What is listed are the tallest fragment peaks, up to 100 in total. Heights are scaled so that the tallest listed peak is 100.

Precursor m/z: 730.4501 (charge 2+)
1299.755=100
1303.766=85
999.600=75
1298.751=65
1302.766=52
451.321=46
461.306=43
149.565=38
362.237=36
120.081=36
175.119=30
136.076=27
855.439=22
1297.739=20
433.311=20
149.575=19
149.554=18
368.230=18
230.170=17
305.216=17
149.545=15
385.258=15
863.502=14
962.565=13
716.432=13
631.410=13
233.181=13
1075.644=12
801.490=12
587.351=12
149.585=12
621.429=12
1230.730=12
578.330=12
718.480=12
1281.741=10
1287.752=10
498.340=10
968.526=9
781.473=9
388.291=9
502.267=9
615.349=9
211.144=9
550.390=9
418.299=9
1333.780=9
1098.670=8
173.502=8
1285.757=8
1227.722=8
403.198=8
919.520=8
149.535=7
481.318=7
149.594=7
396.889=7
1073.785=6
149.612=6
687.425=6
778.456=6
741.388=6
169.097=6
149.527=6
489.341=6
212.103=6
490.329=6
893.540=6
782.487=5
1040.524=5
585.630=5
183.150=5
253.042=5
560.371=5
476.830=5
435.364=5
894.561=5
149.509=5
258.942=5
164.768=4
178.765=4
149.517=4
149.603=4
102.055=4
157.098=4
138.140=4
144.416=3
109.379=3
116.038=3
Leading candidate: [TMTpro]-GVPTGFVLPIR
Probability correct: 99%
Elemental formula: C63[13C]7H115N15[15N]2O16
Precursor mass error: -1.8 ppm
Organism: Mus musculus
Order not shown by the fragments: P3-T4, P9-I10
Fragment assignments: immonium F (120.081); y1 (175.119); tag ion (305.216); b1 (362.237); y3-NH3 (368.230); y3 (385.258); internal PTGF (403.198); a2 (433.311); b2 (461.306); y4-NH3 (481.318); y4 (498.340); internal PTGFV (502.267); internal PTGFVL (615.349); b5 (716.432); y7 (801.490); b6 (863.502); b7 (962.565); y9 (999.600); b8 (1075.644); y10 (1098.670)

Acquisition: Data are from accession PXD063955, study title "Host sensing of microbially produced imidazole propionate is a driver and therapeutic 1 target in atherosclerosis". Species of origin: Mus musculus. Enzyme: trypsin. Which instrument and fragmentation? Orbitrap Fusion and HCD.